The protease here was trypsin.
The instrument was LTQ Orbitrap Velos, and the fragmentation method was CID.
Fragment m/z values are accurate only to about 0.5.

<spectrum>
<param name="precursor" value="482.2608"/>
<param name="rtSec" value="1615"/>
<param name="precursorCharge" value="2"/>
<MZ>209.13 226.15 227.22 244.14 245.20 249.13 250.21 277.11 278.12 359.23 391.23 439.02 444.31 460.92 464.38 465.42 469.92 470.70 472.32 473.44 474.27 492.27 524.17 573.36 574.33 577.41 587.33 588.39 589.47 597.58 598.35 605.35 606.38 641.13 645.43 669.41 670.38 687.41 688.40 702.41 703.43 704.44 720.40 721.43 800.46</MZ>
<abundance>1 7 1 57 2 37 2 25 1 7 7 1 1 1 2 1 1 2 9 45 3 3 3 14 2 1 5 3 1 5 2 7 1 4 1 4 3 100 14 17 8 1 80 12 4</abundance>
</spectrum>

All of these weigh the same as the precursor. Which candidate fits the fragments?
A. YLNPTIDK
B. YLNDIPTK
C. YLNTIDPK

Option: C; peptide: YLNTIDPK. The matched b and y ions number 7 for A, 5 for B and 11 for C.

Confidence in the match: 0.99
Peak assignments: y2-H2O 226.15; y2 244.14; a2 249.13; b2 277.11; y3 359.23; b3 391.23; y4 472.32; p-H2O 2+ 473.44; b4 492.27; y5 573.36; y5 isotope 574.33; b5-H2O 587.33; b5 605.35; b5 isotope 606.38; y6-H2O 669.41; y6 687.41; y6 isotope 688.40; b6-H2O 702.41; b6 720.40; b6 isotope 721.43